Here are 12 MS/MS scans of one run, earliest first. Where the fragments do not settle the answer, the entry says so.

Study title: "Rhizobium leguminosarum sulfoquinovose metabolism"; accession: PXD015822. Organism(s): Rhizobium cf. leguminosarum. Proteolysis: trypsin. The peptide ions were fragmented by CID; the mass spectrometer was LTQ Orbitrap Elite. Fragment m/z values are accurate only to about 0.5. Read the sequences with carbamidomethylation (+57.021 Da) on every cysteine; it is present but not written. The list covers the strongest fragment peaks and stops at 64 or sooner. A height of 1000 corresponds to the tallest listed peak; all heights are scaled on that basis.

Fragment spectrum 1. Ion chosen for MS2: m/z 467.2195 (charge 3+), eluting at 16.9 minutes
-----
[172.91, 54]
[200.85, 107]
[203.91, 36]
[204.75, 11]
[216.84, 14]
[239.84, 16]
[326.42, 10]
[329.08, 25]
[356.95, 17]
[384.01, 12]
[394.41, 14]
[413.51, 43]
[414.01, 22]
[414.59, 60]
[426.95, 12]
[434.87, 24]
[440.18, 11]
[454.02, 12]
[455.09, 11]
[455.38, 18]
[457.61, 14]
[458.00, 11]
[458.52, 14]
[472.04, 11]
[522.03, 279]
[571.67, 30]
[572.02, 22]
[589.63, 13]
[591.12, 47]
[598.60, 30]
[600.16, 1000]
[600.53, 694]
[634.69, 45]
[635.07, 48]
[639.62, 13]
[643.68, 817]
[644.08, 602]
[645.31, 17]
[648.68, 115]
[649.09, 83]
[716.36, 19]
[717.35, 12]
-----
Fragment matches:
ion	m/z
y2	203.91
y10^2	522.03
y11^2	571.67
y12^2	600.16
y13^2	643.68
b2	200.85
b12^2	598.60
y12-18^2	591.12
y13-18^2	634.69
a2	172.91
a4	329.08
Peptide candidates:
1. ISGVTGHDEGQN[Deamidated]GK	90%
Calculated monoisotopic mass: 1398.6375 Da | From protein: Pyrophosphate--fructose 6-phosphate 1-phosphotransferase (pfp, A0A7Y2W6N2) | Position in protein: 354-367

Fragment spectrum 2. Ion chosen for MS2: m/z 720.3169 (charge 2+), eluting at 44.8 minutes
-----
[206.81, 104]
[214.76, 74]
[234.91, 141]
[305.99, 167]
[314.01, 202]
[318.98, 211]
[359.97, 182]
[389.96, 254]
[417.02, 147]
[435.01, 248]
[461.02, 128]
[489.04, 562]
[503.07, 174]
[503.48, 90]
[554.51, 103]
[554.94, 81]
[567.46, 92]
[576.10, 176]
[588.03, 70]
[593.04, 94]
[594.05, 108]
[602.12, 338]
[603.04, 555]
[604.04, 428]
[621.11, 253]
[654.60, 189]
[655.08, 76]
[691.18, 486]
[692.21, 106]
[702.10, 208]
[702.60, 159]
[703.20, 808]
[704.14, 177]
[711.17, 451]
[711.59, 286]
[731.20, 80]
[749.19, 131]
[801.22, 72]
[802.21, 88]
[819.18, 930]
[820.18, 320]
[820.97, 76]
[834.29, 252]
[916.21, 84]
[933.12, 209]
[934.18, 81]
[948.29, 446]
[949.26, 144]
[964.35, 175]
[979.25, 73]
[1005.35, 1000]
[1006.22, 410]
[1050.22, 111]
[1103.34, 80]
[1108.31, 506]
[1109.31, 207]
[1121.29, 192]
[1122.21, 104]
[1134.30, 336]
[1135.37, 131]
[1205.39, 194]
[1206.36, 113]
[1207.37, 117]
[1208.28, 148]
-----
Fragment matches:
ion	m/z
y3	318.98
y4	389.96
y5	461.02
y6	576.10
y7	691.18
y8	819.18
y9	1005.35
y9^2	503.07
y10	1134.30
y11	1205.39
b2	234.91
b3	305.99
b4	435.01
b5	621.11
b6	749.19
b8	979.25
b9	1050.22
b10	1121.29
b11	1208.28
y8-18	801.22
y8-17	802.21
b4-18	417.02
b6-18	731.20
b10-18	1103.34
a5	593.04
y11^2 or b5-18	603.04
prec-18^2	711.17
y7+i	692.21
y8+i	820.18
y9+i	1006.22
b10+i	1122.21
y10+i	1135.37
y11+i	1206.36
Peptide candidates:
1. SFAEWQDDAASGR	90%
Calculated monoisotopic mass: 1438.6113 Da | Termini: one end was not made by the enzyme

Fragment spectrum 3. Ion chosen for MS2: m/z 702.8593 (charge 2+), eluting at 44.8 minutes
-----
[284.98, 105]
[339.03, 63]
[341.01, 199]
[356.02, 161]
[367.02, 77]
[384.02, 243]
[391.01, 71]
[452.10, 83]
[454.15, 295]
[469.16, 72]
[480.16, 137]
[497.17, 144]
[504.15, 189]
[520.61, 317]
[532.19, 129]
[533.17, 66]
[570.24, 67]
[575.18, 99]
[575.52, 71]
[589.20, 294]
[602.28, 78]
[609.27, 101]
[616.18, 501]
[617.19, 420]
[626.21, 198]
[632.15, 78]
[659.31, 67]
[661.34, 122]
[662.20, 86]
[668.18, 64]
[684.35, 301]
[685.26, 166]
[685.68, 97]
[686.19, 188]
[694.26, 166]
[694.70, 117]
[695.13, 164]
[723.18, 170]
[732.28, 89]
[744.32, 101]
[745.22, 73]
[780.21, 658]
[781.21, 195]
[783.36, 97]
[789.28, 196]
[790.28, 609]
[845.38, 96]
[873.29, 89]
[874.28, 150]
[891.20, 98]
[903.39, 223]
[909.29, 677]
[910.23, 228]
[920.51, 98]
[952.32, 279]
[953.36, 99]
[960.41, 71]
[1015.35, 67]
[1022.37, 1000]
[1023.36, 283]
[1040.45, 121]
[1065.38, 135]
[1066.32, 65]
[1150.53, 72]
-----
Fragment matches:
ion	m/z
y6	616.18
y7	744.32
y8	873.29
y10^2	575.52
y11^2	632.15
b5	532.19
b6	661.34
b7	789.28
Peptide candidates:
1. AAIYLEQPGAN[Deamidated]TR	40%

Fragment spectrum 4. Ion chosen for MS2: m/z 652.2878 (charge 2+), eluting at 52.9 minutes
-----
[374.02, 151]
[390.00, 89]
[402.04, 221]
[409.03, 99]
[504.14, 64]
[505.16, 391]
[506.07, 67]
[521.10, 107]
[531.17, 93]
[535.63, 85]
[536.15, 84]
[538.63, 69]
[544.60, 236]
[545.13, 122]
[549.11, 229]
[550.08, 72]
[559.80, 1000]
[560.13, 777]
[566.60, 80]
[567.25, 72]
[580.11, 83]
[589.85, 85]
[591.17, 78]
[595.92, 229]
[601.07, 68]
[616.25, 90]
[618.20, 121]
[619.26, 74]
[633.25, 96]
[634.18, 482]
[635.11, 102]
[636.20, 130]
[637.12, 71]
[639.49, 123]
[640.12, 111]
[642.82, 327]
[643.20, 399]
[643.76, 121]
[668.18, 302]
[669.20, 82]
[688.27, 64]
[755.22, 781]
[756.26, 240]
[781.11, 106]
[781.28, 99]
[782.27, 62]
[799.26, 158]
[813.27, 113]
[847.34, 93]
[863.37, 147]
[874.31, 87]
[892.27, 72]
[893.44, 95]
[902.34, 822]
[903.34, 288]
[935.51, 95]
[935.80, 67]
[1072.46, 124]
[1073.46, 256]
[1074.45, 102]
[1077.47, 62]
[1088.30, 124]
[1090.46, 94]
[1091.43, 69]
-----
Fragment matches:
ion	m/z
y3	390.00
y4	505.16
y5	668.18
y6	755.22
y7	902.34
y8	1088.30
y8^2	544.60
b4	402.04
b5	549.11
b6	636.20
b7	799.26
b5-18	531.17
b6-18	618.20
b7-18	781.28
a4	374.02
prec-18^2	643.20
y4+i	506.07
b5+i	550.08
b6+i	637.12
y5+i	669.20
y6+i	756.26
b7-18+i	782.27
y7+i	903.34
Peptide candidates:
1. SGAWFSYN[Deamidated]SQR	85%
2. SGAWFSYNSQ[Deamidated]R	15%
Localization is not certain.
Calculated monoisotopic mass: 1302.5629 Da

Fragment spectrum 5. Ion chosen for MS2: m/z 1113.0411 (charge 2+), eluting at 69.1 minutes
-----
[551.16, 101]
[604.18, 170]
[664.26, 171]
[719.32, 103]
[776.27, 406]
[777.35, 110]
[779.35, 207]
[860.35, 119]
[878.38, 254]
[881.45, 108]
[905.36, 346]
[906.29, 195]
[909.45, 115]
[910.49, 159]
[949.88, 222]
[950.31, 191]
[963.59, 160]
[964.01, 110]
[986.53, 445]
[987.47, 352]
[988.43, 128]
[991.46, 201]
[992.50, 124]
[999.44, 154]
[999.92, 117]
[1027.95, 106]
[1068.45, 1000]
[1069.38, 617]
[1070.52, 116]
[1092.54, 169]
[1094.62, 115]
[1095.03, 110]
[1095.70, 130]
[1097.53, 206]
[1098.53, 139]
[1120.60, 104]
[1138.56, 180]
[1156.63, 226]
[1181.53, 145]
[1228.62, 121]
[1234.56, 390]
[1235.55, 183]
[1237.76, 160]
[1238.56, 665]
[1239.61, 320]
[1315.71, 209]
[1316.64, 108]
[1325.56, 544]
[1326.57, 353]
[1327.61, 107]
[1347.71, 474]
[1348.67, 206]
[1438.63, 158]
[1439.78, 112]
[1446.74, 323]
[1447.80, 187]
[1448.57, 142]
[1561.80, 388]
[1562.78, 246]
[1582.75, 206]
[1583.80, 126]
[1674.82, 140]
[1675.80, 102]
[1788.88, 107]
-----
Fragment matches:
ion	m/z
y6	604.18
y7	719.32
y8	776.27
y9	905.36
y10	1068.45
y11	1181.53
y12	1238.56
y13	1325.56
y14	1438.63
y16	1582.75
y20^2	949.88
y21^2	999.44
b11	986.53
b13	1156.63
b10-18	881.45
b13-18	1138.56
y8+i	777.35
y9+i	906.29
b11+i	987.47
y10+i	1069.38
y12+i	1239.61
y13+i	1326.57
y14+i	1439.78
y16+i	1583.80
Peptide candidates:
1. ILVSGGDGSISGIYEGDAAASER at M+1	50%
2. ILVSGGDGSLSGIYEGDAAASER at M+1	50%
Leucine and isoleucine cannot be told apart here.

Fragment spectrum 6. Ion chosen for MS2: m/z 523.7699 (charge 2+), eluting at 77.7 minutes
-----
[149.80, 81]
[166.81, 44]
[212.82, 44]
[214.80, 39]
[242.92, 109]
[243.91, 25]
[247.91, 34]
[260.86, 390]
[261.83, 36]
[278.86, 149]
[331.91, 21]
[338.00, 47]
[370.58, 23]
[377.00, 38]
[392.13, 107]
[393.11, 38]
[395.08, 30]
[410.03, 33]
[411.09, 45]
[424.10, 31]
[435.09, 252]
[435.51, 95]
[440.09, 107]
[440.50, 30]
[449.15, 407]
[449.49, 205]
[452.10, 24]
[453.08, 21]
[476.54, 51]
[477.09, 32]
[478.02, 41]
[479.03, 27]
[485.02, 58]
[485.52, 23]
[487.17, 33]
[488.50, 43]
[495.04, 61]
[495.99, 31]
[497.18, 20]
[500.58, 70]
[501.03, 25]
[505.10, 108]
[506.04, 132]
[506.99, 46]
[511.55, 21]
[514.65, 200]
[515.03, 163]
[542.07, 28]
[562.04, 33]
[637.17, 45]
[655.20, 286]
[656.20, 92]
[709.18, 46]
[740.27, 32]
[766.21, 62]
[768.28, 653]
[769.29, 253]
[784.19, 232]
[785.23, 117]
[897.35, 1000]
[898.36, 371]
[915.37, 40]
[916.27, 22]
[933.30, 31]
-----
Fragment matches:
ion	m/z
y1	149.80
y2	278.86
y3	392.13
y4	505.10
y6	709.18
y8	933.30
b3	338.00
b4	485.02
b4^2	242.92
b5	542.07
b6	655.20
b7	768.28
b8	897.35
b8^2	449.15
y4-18	487.17
y8-18	915.37
b6-18	637.17
a7	740.27
prec-18^2	514.65
y3+i	393.11
b6+i	656.20
b7+i	769.29
b8+i	898.36
y8-18+i	916.27
Peptide candidates:
1. ISHFGLLEM	99%
Calculated monoisotopic mass: 1045.5267 Da | Termini: one end was not made by the enzyme

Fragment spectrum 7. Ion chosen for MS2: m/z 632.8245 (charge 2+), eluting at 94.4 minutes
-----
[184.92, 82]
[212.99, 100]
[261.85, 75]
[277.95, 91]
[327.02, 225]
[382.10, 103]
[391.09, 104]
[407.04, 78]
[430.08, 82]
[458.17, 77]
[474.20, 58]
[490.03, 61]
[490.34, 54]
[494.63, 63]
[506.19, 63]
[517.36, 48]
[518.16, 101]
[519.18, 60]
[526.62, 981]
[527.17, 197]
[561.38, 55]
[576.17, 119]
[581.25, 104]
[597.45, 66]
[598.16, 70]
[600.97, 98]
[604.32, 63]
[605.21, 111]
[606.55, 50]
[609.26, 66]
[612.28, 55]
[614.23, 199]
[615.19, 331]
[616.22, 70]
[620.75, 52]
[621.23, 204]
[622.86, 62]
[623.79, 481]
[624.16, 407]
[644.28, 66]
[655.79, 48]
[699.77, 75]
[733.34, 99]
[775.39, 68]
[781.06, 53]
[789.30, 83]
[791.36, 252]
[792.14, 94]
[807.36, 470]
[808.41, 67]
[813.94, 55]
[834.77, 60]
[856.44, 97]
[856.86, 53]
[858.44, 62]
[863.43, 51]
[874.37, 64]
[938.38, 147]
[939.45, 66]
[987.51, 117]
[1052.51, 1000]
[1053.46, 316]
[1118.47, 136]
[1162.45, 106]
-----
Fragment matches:
ion	m/z
y2	277.95
y3	391.09
y4	490.34
y5	605.21
y6	791.36
y7	938.38
y8	1052.51
y8^2	526.62
y9^2	576.17
b2	212.99
b3	327.02
b4	474.20
b6	775.39
b7	874.37
b8	987.51
b9	1118.47
b7-18	856.44
a2	184.92
prec-18^2	623.79
y7+i	939.45
y8+i	1053.46
Peptide candidates:
1. LVNM[Oxidation]WDVIMK	75%
2. LVNMWDVIM[Oxidation]K	25%
Localization is not certain.

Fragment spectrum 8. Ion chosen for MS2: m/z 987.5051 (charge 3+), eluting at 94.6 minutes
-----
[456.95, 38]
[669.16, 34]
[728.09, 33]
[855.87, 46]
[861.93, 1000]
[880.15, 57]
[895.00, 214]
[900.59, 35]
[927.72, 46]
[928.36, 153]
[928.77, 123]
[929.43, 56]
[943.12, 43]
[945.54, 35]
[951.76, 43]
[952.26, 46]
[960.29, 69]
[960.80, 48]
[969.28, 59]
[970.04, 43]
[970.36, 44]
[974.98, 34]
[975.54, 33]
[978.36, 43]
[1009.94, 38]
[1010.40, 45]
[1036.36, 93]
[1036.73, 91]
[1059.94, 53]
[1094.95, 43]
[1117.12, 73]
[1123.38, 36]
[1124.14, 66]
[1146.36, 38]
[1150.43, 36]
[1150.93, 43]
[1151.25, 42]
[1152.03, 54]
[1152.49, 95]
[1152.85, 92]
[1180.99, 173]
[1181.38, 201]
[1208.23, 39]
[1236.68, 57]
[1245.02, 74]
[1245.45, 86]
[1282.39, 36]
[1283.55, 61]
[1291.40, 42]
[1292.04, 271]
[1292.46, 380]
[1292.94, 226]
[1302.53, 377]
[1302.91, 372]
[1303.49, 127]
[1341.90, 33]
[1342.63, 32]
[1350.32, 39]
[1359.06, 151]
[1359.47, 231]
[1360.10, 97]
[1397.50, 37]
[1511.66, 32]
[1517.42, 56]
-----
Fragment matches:
ion	m/z
y20^2	960.80
y23^2	1117.12
y24^2	1152.49
y25^2	1181.38
y26^2	1245.45
y27^2	1302.53
y28^2	1359.47
b20-18^2	928.36
Peptide candidates:
1. N[Deamidated]QIDQGADVVYAAAGATGLGVLQTAADNKK	35%
2. NQIDQGADVVYAAAGATGLGVLQTAADNKK at M+1	30%
3. NQ[Deamidated]IDQGADVVYAAAGATGLGVLQTAADNKK	10%

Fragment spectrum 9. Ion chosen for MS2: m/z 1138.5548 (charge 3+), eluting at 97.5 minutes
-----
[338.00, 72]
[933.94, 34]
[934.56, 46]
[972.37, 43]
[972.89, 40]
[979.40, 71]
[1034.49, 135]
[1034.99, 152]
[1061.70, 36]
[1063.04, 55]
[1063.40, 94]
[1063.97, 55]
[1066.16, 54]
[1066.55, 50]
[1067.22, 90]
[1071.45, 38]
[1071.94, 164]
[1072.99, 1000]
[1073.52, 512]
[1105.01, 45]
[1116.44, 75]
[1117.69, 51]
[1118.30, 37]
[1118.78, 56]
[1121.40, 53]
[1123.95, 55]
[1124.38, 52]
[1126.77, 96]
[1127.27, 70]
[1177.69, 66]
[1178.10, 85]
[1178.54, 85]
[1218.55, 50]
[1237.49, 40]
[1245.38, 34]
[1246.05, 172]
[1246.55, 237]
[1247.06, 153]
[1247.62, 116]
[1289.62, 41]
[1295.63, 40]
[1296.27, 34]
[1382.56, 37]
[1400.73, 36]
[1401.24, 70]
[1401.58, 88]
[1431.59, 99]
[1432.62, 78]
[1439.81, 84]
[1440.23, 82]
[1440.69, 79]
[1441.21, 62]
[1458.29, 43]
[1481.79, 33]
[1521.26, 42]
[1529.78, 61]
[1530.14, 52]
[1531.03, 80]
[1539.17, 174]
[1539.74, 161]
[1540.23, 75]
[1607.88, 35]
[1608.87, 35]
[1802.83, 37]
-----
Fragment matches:
ion	m/z
y7	979.40
y8	1116.44
y10	1431.59
y17^2	1063.40
y20^2	1177.69
y21^2	1246.55
y22^2	1295.63
y24^2	1400.73
y25^2	1458.29
y27^3	1034.99
y28^3	1072.99
b13	1289.62
b23^2	1218.55
b28^2	1539.17
y10+i	1432.62
Peptide candidates:
1. TPNGEN[Deamidated]PLVHGATPILGVDVWEHSYYIDYR	45%
2. TPN[Deamidated]GENPLVHGATPILGVDVWEHSYYIDYR	35%
Localization is not certain.

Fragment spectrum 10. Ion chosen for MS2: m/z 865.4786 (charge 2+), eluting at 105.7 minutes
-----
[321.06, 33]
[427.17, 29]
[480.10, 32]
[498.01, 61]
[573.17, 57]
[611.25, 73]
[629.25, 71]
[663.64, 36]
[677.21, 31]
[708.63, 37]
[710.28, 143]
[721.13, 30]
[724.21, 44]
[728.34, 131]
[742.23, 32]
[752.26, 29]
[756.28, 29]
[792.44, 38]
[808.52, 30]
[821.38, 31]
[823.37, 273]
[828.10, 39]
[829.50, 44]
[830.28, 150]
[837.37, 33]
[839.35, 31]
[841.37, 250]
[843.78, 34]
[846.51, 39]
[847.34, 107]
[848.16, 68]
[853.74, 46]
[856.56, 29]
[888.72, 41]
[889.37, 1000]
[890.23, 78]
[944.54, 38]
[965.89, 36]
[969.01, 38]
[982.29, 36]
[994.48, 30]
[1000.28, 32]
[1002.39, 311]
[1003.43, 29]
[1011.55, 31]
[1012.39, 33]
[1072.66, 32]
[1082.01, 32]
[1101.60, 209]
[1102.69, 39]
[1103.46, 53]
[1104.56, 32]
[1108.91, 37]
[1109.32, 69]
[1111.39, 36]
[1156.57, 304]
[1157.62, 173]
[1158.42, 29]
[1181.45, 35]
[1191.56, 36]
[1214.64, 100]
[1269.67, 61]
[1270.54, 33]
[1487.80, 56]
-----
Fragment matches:
ion	m/z
y5	677.21
y6	792.44
y7	889.37
y8	1002.39
y9	1101.60
y10	1214.64
b6	629.25
b7	728.34
b8	841.37
b11	1181.45
b6-18	611.25
b7-18	710.28
b8-18	823.37
prec-18^2	856.56
y7+i	890.23
y8+i	1003.43
y9+i	1102.69
Peptide candidates:
1. SVDTLIVIPN[Deamidated]QNLFR	85%
2. SVDTLIVIPNQN[Deamidated]LFR	5%
3. SVDTLIVIPNQ[Deamidated]NLFR	5%
Localization is not certain.
Calculated monoisotopic mass: 1728.9410 Da

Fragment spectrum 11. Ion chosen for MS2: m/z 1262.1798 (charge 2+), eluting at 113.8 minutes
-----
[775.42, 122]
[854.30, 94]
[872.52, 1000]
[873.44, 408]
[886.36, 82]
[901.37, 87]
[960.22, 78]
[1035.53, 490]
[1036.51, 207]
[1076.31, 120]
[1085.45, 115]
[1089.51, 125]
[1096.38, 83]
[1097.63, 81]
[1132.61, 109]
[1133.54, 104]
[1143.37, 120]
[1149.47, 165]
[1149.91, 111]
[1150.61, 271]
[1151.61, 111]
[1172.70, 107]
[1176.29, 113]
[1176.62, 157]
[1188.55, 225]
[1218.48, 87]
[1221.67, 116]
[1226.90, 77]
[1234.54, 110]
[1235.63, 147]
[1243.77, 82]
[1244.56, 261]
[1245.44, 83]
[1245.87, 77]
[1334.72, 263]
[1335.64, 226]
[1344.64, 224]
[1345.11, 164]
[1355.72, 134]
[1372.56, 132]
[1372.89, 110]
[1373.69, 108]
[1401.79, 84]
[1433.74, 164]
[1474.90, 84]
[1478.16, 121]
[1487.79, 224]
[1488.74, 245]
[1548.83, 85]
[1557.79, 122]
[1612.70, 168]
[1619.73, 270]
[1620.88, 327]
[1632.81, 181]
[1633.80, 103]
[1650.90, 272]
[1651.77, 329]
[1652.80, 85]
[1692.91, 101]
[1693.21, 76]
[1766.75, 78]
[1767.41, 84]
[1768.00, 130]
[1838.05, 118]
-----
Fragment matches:
ion	m/z
y7	775.42
y8	872.52
y9	1035.53
y10	1150.61
y12	1334.72
y13	1433.74
y15	1619.73
y16	1766.75
y17	1838.05
b11	1089.51
b12	1188.55
b14	1372.56
b15	1487.79
b16	1650.90
y10-18	1132.61
b9-17	886.36
b14-17	1355.72
b16-18	1632.81
y8+i	873.44
y9+i	1036.51
y10+i	1151.61
y12+i	1335.64
b15+i	1488.74
y15+i	1620.88
b16+i	1651.77
Peptide candidates:
1. LVNSSLAAFGEVALDYPPTGFILK at M+1	90%
Calculated monoisotopic mass: 2521.3468 Da | From protein: Blue-light-activated histidine kinase (HLI17_24485, A0A7Y2W847) | Position in protein: 300-323

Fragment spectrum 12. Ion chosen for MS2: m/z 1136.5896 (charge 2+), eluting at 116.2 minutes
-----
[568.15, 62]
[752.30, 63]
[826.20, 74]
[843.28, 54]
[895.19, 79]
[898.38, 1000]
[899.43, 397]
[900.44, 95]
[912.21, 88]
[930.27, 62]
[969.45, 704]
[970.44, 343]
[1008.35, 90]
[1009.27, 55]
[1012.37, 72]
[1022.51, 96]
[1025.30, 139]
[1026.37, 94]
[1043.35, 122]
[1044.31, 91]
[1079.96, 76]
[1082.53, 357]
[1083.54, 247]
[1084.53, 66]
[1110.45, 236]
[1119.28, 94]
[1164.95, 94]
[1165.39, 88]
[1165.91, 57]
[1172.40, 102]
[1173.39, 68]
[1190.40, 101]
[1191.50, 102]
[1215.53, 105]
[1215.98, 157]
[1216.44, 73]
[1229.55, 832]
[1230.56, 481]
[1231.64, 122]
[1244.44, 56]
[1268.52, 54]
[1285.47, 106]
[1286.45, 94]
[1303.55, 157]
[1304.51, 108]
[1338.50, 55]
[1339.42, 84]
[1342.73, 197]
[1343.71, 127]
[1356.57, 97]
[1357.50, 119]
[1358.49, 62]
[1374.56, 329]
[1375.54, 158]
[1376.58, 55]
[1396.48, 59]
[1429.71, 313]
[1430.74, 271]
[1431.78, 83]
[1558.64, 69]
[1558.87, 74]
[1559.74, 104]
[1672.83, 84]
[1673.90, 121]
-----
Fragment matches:
ion	m/z
y8	898.38
y9	969.45
y10	1082.53
y11	1229.55
y12	1342.73
y13	1429.71
y14	1558.87
y15	1672.83
y19^2	1022.51
y20^2	1079.96
b8	843.28
b9	930.27
b10	1043.35
b11	1190.40
b12	1303.55
b13	1374.56
b8-17	826.20
b9-18	912.21
b10-18	1025.30
b11-18	1172.40
b12-18	1285.47
b13-18	1356.57
b13-17	1357.50
y8+i	899.43
y9+i	970.44
b10+i	1044.31
y10+i	1083.54
y11+i	1230.56
b12+i	1304.51
y12+i	1343.71
b13-17+i	1358.49
b13+i	1375.54
y13+i	1430.74
Peptide candidates:
1. LN[Deamidated]GEGQNESIFLAPLEEVLAK	90%
2. LNGEGQN[Deamidated]ESIFLAPLEEVLAK	5%
Localization is not certain.
Calculated monoisotopic mass: 2271.1634 Da | From protein: Glutamate--cysteine ligase (HLI17_32200, A0A7Y2W929) | Position in protein: 408-428